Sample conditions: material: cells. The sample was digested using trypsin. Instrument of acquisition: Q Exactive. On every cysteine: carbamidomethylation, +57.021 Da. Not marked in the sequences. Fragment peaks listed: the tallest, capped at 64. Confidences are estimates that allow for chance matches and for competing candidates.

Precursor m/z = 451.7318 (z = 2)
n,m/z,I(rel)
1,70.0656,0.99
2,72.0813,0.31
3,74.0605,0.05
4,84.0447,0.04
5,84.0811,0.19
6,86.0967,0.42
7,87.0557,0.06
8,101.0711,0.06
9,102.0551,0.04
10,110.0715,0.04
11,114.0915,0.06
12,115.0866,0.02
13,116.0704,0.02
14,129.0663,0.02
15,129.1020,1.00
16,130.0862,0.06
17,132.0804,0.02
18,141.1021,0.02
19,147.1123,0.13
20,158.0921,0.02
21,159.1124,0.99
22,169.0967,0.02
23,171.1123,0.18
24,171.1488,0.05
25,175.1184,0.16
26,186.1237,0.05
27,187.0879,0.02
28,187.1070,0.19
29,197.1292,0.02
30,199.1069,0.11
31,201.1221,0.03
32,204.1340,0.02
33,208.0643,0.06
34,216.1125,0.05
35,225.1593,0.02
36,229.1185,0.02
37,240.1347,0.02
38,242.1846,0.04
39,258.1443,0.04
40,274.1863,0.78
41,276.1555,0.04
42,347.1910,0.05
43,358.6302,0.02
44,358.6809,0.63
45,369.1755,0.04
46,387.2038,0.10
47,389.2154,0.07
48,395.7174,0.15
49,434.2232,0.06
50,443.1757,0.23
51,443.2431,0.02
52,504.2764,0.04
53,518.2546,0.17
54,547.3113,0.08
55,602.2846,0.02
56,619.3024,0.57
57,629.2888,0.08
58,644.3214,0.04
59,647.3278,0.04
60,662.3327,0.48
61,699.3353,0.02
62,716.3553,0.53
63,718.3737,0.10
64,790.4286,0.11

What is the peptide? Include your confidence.
SVPTEDVR - 99%

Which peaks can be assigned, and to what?
  175.12 y1
  274.19 y2
  389.22 y3
  518.25 y4
  619.30 y5
  716.36 y6
  358.68 y6++
  187.11 b2
  158.09 y1-NH3
  699.34 y6-NH3
  169.10 b2-H2O
  159.11 a2
  171.11 PT-CO internal
  197.13 VP internal
  199.11 PT internal
  443.18 PTED internal
  70.07 imm(P)
  72.08 imm(V)
  74.06 imm(T)
  84.04 imm(E-H2O)
  102.06 imm(E)

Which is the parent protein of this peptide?
ATP synthase subunit alpha (atpA, A0A9R0P570), residues 458 to 465.

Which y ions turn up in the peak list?
y1, y2, y3, y4, y5 and y6.

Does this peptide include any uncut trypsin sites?
None were missed.

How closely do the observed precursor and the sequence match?
The m/z should be 451.7325 in theory, so the error is -1.6 ppm.